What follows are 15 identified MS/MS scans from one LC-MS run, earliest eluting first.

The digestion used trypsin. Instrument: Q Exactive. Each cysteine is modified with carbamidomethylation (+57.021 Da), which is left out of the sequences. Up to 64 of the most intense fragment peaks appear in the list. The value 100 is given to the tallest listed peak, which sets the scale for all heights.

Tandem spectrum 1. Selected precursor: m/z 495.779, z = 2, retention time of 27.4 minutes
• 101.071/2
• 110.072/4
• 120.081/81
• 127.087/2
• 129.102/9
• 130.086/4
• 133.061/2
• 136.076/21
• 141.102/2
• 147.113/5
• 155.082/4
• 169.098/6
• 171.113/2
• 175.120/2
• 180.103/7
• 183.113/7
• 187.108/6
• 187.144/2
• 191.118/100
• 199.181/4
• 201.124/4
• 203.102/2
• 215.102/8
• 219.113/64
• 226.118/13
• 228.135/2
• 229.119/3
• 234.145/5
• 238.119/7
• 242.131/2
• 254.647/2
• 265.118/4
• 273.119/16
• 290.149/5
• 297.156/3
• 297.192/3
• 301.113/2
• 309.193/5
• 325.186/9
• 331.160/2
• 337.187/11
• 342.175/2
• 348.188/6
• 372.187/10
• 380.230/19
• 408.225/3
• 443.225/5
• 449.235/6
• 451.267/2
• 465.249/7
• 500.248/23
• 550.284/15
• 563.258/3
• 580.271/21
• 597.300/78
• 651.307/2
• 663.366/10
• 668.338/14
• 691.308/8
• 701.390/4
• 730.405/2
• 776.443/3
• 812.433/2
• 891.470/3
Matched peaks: 147.113 y1 | 234.145 y2 | 348.188 y3 | 449.235 y4 | 550.284 y5 | 663.366 y6 | 776.443 y7 | 891.470 y8 | 215.102 b2 | 129.102 y1-H2O | 130.086 y1-NH3 | 331.160 y3-NH3 | 187.108 a2
Leading candidate: VDIITTNSK
Match probability: 0.90
Lower-ranked matches: nothing close
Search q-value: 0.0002; Protein: Adenylate/guanylate cyclase catalytic (TPE_0561, S5ZKH3); Order not fixed by the main ion series: none

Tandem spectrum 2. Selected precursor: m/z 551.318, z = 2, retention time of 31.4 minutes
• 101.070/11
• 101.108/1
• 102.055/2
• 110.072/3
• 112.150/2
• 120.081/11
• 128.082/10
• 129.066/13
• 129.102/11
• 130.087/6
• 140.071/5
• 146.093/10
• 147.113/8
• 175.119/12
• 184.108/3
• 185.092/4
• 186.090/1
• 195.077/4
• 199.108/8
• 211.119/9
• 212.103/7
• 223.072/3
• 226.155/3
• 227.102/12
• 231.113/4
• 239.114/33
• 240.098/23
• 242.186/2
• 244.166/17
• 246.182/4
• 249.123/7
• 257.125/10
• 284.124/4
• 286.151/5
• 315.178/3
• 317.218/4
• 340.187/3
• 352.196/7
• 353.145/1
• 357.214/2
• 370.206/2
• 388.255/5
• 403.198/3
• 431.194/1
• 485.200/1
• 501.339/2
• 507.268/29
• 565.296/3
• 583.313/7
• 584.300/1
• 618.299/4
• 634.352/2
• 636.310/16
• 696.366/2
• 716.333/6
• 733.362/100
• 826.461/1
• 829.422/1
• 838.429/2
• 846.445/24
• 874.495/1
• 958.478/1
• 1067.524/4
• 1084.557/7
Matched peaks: 147.113 y1 | 246.182 y2 | 317.218 y3 | 388.255 y4 | 501.339 y5 | 129.102 y1-H2O | 130.087 y1-NH3 | 212.103 b2-H2O | 284.124 b3-NH3 | 485.200 b5-NH3 | 696.366 b7-H2O | 101.070 a1 | 101.108 imm K
Leading candidate: QTANSVIAAVK
Match probability: 0.90
Lower-ranked matches: nothing close
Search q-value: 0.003; Protein: TPM domain-containing protein (TPE_2494, S6A500); Order not fixed by the main ion series: Q1-V6
Probable second peptide in the scan: QQLPEGFQR [z=2] - 175.119 y1 | 257.125 b2 | 370.206 b3 | 507.268 y4 | 636.310 y5 | 733.362 y6 | 846.445 y7

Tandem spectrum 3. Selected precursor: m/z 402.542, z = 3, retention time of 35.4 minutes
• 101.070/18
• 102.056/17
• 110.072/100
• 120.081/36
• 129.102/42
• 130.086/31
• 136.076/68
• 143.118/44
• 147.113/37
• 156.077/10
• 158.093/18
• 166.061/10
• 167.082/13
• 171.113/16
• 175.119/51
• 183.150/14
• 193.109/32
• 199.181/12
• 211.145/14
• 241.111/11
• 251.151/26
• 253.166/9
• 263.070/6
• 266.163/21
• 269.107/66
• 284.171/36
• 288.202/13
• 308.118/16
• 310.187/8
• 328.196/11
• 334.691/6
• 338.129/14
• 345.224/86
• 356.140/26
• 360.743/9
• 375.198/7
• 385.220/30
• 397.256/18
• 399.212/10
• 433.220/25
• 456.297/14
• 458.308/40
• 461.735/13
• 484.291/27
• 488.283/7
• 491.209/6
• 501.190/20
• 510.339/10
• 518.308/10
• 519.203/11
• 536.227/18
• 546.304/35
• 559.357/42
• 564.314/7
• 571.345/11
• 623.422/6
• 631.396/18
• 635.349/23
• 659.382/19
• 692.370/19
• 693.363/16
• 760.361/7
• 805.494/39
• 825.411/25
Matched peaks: 175.119 y1 | 288.202 y2 | 345.224 y3 | 458.308 y4 | 559.357 y5 | 269.107 b2 | 356.140 b3 | 519.203 b4 | 158.093 y1-NH3 | 328.196 y3-NH3 | 338.129 b3-H2O | 501.190 b4-H2O | 241.111 a2 | 491.209 a4 | 101.070 imm Q | 110.072 imm H | 136.076 imm Y
Leading candidate: HMSYQTLGLR
Match probability: 0.99
Lower-ranked matches: nothing close
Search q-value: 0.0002; Protein: Lipoprotein (TPE_2481, S6A1W7); Order not fixed by the main ion series: H1-M2
Probable second peptide in the scan: IRDVM(+15.99)EEPLIIHK [z=4] - 147.113 y1 | 284.171 y2 | 385.220 b3 | 397.256 y3 | 484.291 b4 | 510.339 y4 | 623.422 y5

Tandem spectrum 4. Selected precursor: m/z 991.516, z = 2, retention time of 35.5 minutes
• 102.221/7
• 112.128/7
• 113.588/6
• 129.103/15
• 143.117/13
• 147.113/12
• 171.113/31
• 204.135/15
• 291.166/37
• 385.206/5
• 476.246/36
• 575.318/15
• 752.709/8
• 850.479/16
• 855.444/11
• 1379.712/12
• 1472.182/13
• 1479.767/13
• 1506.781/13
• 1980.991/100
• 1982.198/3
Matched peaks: 147.113 y1 | 204.135 y2 | 291.166 y3 | 476.246 y5 | 575.318 y6 | 171.113 b2 | 385.206 b4 | 855.444 b8 | 1506.781 b14 | 129.103 y1-H2O | 143.117 a2
Leading candidate: AVVDAGWRPQAQQVGQSGK
Match probability: 0.90
Lower-ranked matches: nothing close
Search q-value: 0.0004; Protein: Electron transfer flavoprotein subunit alpha (TPE_1253, S5ZZM0); Order not fixed by the main ion series: A1-V2, V3-D4, A5-R8, P9-Q13, G15-Q16

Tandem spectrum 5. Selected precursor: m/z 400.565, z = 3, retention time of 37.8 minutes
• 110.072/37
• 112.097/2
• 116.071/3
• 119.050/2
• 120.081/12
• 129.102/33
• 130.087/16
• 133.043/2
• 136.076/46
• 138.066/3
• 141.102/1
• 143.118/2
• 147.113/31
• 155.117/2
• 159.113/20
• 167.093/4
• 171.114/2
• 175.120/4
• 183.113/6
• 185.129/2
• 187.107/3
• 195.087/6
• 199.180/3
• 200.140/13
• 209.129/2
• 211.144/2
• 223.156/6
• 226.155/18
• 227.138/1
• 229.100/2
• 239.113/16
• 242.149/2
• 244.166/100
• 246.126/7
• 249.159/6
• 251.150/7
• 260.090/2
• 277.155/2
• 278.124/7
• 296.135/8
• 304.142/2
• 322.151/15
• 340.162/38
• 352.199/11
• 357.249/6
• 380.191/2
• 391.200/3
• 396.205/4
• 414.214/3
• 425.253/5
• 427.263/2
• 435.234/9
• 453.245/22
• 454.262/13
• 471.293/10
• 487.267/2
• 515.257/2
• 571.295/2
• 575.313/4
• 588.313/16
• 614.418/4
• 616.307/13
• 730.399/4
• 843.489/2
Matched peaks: 147.113 y1 | 244.166 y2 | 357.249 y3 | 471.293 y4 | 340.162 b3 | 453.245 b4 | 616.307 b5 | 129.102 y1-H2O | 130.087 y1-NH3 | 226.155 y2-H2O | 227.138 y2-NH3 | 454.262 y4-NH3 | 322.151 b3-H2O | 435.234 b4-H2O | 425.253 a4 | 588.313 a5 | 211.144 int LP | 223.156 int HL-CO | 239.113 int TH | 249.159 int LY-CO | 251.150 int HL | 277.155 int LY | 352.199 int THL | 391.200 int YIN | 414.214 int HLY | 110.072 imm H | 136.076 imm Y
Leading candidate: TTHLYINLPK
Match probability: 0.99
Lower-ranked matches: nothing close
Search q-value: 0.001; Protein: Methionine--tRNA ligase (metG, S5ZL14); Order not fixed by the main ion series: T1-H3

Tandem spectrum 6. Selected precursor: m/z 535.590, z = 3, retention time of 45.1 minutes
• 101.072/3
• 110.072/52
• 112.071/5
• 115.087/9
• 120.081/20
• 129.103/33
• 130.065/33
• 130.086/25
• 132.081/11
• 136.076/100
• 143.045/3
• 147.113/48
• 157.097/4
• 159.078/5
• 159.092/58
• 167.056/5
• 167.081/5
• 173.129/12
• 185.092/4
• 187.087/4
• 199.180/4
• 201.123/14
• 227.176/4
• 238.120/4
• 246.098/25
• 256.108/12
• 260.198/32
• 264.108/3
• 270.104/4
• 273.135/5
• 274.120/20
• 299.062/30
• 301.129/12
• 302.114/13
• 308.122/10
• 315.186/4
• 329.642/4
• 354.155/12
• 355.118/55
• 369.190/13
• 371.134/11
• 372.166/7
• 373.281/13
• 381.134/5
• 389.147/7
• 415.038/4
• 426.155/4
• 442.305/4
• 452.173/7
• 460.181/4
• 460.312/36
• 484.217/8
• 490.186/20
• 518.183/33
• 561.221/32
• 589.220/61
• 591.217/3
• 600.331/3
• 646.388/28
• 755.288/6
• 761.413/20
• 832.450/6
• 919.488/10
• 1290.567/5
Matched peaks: 147.113 y1 | 260.198 y2 | 373.281 y3 | 460.312 y4 | 646.388 y5 | 761.413 y6 | 832.450 y7 | 919.488 y8 | 355.118 b3 | 518.183 b4 | 589.220 b5 | 129.103 y1-H2O | 130.086 y1-NH3 | 442.305 y4-H2O | 315.186 y5-NH3²⁺ | 755.288 b7-H2O | 490.186 a4 | 561.221 a5 | 157.097 int PS-CO | 159.078 int SA | 167.081 int PS-H2O | 173.129 int SL-CO | 185.092 int PS | 199.180 int LL-CO | 201.123 int SL | 227.176 int LL | 256.108 int WS-H2O | 273.135 int HY-CO | 274.120 int WS | 301.129 int HY | 302.114 int DW | 371.134 int DWS-H2O | 372.166 int HYA | 389.147 int DWS | 460.181 int SADW | 110.072 imm H | 136.076 imm Y | 159.092 imm W
Leading candidate: GCHYAPSADWSLLK
Match probability: 0.99
Lower-ranked matches: nothing close
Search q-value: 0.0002; Protein: Uridine phosphorylase (deoD, S6A9A9); Order not fixed by the main ion series: G1-H3

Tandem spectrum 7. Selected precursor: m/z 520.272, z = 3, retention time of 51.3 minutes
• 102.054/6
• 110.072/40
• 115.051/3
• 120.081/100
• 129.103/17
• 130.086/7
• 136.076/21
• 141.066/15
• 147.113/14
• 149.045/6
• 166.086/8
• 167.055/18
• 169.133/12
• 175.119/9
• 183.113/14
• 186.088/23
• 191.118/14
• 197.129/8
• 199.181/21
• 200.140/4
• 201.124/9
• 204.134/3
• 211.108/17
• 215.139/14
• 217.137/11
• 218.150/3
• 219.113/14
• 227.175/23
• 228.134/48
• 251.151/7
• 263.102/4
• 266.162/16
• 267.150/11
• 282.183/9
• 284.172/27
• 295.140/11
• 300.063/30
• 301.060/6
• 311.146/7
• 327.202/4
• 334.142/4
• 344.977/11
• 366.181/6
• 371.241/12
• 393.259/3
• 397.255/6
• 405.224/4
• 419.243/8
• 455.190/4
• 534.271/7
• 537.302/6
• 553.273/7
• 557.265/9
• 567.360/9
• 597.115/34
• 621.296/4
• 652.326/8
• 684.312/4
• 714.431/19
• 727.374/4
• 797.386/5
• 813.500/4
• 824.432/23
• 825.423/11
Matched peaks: 147.113 y1 | 204.134 y2 | 557.265 y5 | 727.374 y7 | 824.432 y8 | 115.051 b2 | 186.088 b3 | 129.103 y1-H2O | 130.086 y1-NH3 | 282.183 int ALP | 366.181 int AFF | 405.224 int PGIH | 621.296 int PGIHTD | 110.072 imm H | 120.081 imm F
Leading candidate: GGAAFFALPGIHTDGK
Match probability: 0.90
Lower-ranked matches: nothing close
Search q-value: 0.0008; Protein: UDP-N-acetylmuramyl-tripeptide synthetase (murE, S5ZTB0); Order not fixed by the main ion series: A4-L8, G10-I11, H12-D14

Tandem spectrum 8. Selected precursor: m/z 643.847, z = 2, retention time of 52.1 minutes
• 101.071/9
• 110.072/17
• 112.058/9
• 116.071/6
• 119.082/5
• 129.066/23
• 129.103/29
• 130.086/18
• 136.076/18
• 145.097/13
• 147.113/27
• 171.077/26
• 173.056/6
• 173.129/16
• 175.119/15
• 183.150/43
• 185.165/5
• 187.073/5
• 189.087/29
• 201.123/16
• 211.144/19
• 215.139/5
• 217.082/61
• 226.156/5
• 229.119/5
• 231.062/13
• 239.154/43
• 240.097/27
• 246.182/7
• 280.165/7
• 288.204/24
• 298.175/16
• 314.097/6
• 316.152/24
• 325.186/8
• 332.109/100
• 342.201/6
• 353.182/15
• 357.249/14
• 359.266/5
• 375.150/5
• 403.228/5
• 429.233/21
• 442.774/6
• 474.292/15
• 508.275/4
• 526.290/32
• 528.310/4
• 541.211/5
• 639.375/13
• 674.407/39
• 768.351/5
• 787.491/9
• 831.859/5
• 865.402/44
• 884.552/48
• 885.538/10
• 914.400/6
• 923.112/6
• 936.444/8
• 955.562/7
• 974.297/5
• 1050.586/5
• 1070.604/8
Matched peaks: 147.113 y1 | 246.182 y2 | 359.266 y3 | 474.292 y4 | 674.407 y6 | 787.491 y7 | 884.552 y8 | 442.774 y8²⁺ | 1070.604 y10 | 217.082 b2 | 332.109 b3 | 129.103 y1-H2O | 130.086 y1-NH3 | 314.097 b3-H2O | 189.087 a2 | 280.165 int PIS-H2O | 298.175 int PIS | 316.152 int SLD | 342.201 int LDL | 429.233 int ISLD | 526.290 int PISLD | 639.375 int PISLDL
Leading candidate: TDDAPISLDLVK
Match probability: 0.99
Lower-ranked matches: nothing close
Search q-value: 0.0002; Protein: Lipoprotein (TPE_0614, S5ZSP2); Order not fixed by the main ion series: T1-D2, S7-L8

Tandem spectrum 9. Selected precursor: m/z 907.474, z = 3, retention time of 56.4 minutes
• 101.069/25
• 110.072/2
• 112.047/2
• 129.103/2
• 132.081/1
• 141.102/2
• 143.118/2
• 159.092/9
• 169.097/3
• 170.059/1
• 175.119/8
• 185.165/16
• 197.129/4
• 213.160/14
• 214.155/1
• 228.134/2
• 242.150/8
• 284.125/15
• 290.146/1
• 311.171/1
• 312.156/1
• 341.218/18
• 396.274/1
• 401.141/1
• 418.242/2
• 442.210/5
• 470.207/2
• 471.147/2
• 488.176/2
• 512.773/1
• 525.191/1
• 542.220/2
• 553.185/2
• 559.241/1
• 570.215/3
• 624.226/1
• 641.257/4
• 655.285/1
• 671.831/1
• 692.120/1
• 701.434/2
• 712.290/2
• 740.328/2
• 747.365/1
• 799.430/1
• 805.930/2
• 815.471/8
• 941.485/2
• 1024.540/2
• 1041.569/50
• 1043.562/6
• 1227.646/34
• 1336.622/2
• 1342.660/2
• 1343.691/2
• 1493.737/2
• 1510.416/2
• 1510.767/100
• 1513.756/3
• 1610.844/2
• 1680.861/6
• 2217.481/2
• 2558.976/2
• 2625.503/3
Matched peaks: 175.119 y1 | 290.146 y2 | 418.242 y3 | 701.434 y6 | 815.471 y7 | 1041.569 y9 | 1227.646 y10 | 1342.660 y11 | 1510.767 y13 | 1680.861 y15 | 213.160 b2 | 341.218 b3 | 1024.540 y9-NH3 | 512.773 y9-NH3²⁺ | 747.365 y13-NH3²⁺ | 185.165 a2 | 141.102 int PA-CO | 169.097 int PA | 197.129 int VP | 214.155 int LQ-CO | 228.134 int GVA | 242.150 int LQ | 284.125 int PAD | 401.141 int DNNG | 470.207 int PADW | 159.092 imm W
Leading candidate: VLQISDNNGVAVPADWPENGLIKDR
Match probability: 0.99
Lower-ranked matches: nothing close
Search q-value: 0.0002; Protein: Peroxiredoxin (TPE_2589, S6A545); Order not fixed by the main ion series: V1-L2, I4-V10, A11-V12, P13-A14, P17-E18, G20-I22

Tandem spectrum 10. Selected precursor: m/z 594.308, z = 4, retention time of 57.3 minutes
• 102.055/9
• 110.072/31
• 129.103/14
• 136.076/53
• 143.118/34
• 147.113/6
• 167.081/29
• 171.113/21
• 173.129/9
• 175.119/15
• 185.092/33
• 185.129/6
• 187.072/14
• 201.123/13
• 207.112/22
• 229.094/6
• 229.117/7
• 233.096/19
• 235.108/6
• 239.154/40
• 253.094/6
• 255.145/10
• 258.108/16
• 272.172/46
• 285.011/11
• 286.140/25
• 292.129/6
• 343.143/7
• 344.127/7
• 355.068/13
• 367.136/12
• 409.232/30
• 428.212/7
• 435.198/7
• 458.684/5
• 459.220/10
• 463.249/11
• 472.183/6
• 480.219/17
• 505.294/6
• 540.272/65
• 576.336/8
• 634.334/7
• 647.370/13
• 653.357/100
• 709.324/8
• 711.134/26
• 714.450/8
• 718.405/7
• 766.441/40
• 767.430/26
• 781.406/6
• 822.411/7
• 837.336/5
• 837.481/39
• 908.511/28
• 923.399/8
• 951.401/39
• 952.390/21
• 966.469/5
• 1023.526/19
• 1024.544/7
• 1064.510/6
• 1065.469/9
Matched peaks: 175.119 y1 | 272.172 y2 | 409.232 y3 | 540.272 y4 | 653.357 y5 | 766.441 y6 | 837.481 y7 | 908.511 y8 | 255.145 y2-NH3 | 344.127 b3-H2O | 472.183 b4-H2O | 951.401 b8-H2O | 952.390 b8-NH3 | 1065.469 b9-NH3 | 102.055 a1 | 233.096 a2 | 143.118 int GL-CO | 171.113 int GL | 185.129 int AI | 187.072 int DA | 201.123 int LD-CO | 229.117 int LD | 253.094 int HD | 258.108 int DAA | 286.140 int GLD | 367.136 int HDN | 480.219 int LHDN | 110.072 imm H
Leading candidate: EMTQLHDNIVGLDAAILMHPR
Match probability: 0.90
Lower-ranked matches: nothing close
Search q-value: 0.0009; Protein: Glycine--tRNA ligase (glyS, S5ZYR0); Order not fixed by the main ion series: E1-D13
Probable second peptide in the scan: AYGLISLGSTTAALSGATK [z=3] - 147.113 y1 | 235.108 b2 | 292.129 b3 | 463.249 y5 | 576.336 y6 | 647.370 y7

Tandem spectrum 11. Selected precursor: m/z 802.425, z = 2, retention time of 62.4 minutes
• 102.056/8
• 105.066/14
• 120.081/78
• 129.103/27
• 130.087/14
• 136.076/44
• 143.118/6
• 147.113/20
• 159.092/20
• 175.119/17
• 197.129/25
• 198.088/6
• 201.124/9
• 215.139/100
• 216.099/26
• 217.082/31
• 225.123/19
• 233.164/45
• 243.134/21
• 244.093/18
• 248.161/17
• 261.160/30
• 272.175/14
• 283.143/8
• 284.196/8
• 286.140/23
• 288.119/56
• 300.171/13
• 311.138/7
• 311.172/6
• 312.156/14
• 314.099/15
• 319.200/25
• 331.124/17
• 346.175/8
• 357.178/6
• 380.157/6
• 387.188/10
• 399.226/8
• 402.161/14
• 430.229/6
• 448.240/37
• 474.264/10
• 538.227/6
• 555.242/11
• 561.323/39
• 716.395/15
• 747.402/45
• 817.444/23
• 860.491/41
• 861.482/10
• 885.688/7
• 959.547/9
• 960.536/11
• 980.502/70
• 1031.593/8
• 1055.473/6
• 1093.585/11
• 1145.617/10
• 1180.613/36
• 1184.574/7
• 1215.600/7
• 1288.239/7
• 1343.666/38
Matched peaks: 175.119 y1 | 474.264 y4 | 716.395 y6 | 817.444 y7 | 980.502 y8 | 1093.585 y9 | 1180.613 y10 | 1343.666 y11 | 261.160 b2 | 233.164 a2 | 102.056 imm E | 120.081 imm F | 136.076 imm Y
Leading candidate: IFYSLYTLEAVER
Match probability: 0.99
Lower-ranked matches: nothing close
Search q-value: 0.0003; Protein: ABC-type multidrug/protein/lipid transportsystem, ATPase component (mdlB12, S6A8W2); Order not fixed by the main ion series: I1-F2, L8-E9, A10-E12
Probable second peptide in the scan: ELSQDAVLWIEATK [z=2] - 147.113 y1 | 243.134 b2 | 248.161 y2 | 448.240 y4 | 561.323 y5 | 747.402 y6 | 860.491 y7 | 959.547 y8 | 1145.617 y10

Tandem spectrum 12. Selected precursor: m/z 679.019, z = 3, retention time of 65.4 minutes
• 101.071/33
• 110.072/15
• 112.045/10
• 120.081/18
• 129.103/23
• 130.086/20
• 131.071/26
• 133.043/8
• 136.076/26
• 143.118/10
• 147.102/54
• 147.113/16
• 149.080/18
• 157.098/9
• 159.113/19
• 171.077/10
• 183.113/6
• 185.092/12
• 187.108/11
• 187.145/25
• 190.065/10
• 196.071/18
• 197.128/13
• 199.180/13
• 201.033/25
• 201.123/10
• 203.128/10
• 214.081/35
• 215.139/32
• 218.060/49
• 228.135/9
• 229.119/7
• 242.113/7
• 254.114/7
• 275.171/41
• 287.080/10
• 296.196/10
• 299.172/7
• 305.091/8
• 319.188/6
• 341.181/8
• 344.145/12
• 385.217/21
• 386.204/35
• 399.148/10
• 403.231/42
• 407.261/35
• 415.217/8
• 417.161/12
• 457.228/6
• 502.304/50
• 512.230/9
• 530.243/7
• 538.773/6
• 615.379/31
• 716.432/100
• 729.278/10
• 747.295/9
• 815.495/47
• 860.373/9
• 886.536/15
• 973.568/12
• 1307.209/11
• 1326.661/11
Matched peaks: 147.113 y1 | 275.171 y3 | 403.231 y4 | 502.304 y5 | 615.379 y6 | 716.432 y7 | 815.495 y8 | 886.536 y9 | 973.568 y10 | 218.060 b2 | 305.091 b3 | 747.295 b7 | 860.373 b8 | 129.103 y1-H2O | 130.086 y1-NH3 | 187.108 y2-NH3 | 385.217 y4-H2O | 386.204 y4-NH3 | 287.080 b3-H2O | 729.278 b7-H2O | 190.065 a2 | 183.113 int VT-H2O | 187.145 int IT-CO | 197.128 int IT-H2O | 201.123 int VT | 215.139 int IT | 228.135 int VQ | 229.119 int DI | 299.172 int VQA | 344.145 int DDI | 417.161 int SVDD | 457.228 int DDII | 101.071 imm Q | 133.043 imm C(cam)
Leading candidate: GCSVDDIITTSAVTLVQAGK
Match probability: 0.99
Lower-ranked matches: nothing close
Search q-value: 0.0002; Protein: Phosphate acetyltransferase (pta, S6A3H8); Order not fixed by the main ion series: G1-C2, V4-I7, A18-G19

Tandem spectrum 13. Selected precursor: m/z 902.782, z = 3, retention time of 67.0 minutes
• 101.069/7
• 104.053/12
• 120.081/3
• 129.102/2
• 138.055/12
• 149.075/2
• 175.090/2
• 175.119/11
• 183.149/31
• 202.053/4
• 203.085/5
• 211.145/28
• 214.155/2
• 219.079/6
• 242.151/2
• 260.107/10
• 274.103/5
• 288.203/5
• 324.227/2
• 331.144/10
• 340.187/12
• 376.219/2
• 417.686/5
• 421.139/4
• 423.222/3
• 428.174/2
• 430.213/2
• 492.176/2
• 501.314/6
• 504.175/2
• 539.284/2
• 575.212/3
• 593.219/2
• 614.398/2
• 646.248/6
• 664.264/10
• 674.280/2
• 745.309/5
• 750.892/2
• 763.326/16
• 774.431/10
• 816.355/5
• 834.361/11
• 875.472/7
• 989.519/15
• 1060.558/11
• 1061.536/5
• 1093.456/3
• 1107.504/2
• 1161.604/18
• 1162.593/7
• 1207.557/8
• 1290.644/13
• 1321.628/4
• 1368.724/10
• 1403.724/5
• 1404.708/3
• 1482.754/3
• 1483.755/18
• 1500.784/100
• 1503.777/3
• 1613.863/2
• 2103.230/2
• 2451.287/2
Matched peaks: 175.119 y1 | 288.203 y2 | 501.314 y4 | 614.398 y5 | 774.431 y6 | 875.472 y7 | 989.519 y8 | 1060.558 y9 | 1161.604 y10 | 1290.644 y11 | 1403.724 y12 | 1500.784 y13 | 750.892 y13²⁺ | 1613.863 y14 | 219.079 b2 | 421.139 b4 | 492.176 b5 | 593.219 b6 | 664.264 b7 | 763.326 b8 | 834.361 b9 | 1093.456 b11 | 1482.754 y13-H2O | 1483.755 y13-NH3 | 428.174 b5-CH4SO | 575.212 b6-H2O | 646.248 b7-H2O | 745.309 b8-H2O | 816.355 b9-H2O | 175.090 int AM-CO | 183.149 int IP-CO | 203.085 int AM | 211.145 int IP | 214.155 int QI-CO | 242.151 int QI | 260.107 int MQ | 324.227 int IPL | 331.144 int AMQ | 340.187 int PLE | 430.213 int VAMQ | 104.053 imm M
Leading candidate: AM(+15.99)SDATAVAMQIPLETANTCLNVLR
Match probability: 0.99
Lower-ranked matches: nothing close
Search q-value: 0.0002; Protein: Formiminotransferase-cyclodeaminase (TPE_0399, S5ZS57); Order not fixed by the main ion series: A1-M2, S3-D4, M10-Q11, N22-V23
Probable second peptide in the scan: TGDPLLTSAFDFYGATK [z=2] - 274.103 b3 | 376.219 y4 | 539.284 y5 | 1207.557 y11

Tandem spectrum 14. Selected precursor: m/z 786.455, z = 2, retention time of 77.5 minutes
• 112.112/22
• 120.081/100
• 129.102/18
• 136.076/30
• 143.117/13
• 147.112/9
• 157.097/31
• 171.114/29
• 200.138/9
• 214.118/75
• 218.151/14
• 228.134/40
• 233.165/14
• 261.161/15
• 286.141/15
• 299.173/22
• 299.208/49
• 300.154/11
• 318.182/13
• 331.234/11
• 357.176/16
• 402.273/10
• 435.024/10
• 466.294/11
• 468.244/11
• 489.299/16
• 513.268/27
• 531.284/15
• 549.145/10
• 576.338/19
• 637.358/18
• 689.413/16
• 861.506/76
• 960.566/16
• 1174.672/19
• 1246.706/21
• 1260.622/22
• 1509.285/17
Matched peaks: 147.112 y1 | 218.151 y2 | 331.234 y3 | 402.273 y4 | 489.299 y5 | 576.338 y6 | 689.413 y7 | 861.506 y9 | 960.566 y10 | 1174.672 y12 | 157.097 b2 | 214.118 b3 | 513.268 b6 | 200.138 y2-H2O | 129.102 a2 | 143.117 int GL-CO | 171.114 int GL | 228.134 int GGL | 286.141 int ADV | 299.173 int GGLA | 300.154 int LAD | 357.176 int GLAD
Leading candidate: VGGLADVVTALSSALAK
Match probability: 0.99
Lower-ranked matches: nothing close
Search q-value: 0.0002; Protein: Glycogen synthase (glgA, S6A4N1); Order not fixed by the main ion series: V1-G2, L4-A5, T9-A10

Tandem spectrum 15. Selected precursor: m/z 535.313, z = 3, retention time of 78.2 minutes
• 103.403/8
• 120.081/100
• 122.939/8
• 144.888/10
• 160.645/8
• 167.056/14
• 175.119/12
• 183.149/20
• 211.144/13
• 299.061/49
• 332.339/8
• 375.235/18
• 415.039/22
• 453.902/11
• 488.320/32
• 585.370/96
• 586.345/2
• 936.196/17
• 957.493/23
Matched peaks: 175.119 y1 | 375.235 y3 | 488.320 y4 | 585.370 y5 | 183.149 int PI-CO | 211.144 int PI | 120.081 imm F
Leading candidate: FGSSPIGLIFPILSR
Match probability: 0.90
Lower-ranked matches: nothing close
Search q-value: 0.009; Protein: Coenzyme F420:L-glutamate ligase-like domain-containing protein (TPE_2291, S5ZWJ7); Order not fixed by the main ion series: F1-F10, L13-S14